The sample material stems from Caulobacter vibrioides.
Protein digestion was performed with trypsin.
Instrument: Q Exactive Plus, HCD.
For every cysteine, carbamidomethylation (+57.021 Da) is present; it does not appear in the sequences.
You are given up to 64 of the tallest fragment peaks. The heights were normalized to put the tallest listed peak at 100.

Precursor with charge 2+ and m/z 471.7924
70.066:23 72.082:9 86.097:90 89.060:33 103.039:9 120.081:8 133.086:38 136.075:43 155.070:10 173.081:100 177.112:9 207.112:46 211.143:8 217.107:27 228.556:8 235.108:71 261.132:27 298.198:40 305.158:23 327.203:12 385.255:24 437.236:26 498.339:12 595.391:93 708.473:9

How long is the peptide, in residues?
8 residues in total.

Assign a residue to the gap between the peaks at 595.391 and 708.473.
The gap comes to 113.082. The residue that fits is leucine or isoleucine (L/I), residue mass 113.084.

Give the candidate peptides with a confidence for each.
YALPIIPR
Confidence in the match: 0.99

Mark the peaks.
[(385.255, "y3"), (498.339, "y4"), (595.391, "y5"), (298.198, "y5 2+"), (708.473, "y6"), (235.108, "b2"), (207.112, "a2"), (211.143, "int(LP)"), (70.066, "imm(P)"), (86.097, "imm(L/I)"), (136.075, "imm(Y)")]

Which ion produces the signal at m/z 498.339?
The m/z 498.339 peak is y4, meaning the last 4 residues (IIPR), charge 1+.

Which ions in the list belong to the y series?
y3, y4, y5 and y6.

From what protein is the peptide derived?
NADP-dependent malic enzyme (CCNA_02704, A0A0H3CCV7), residues 564 to 571.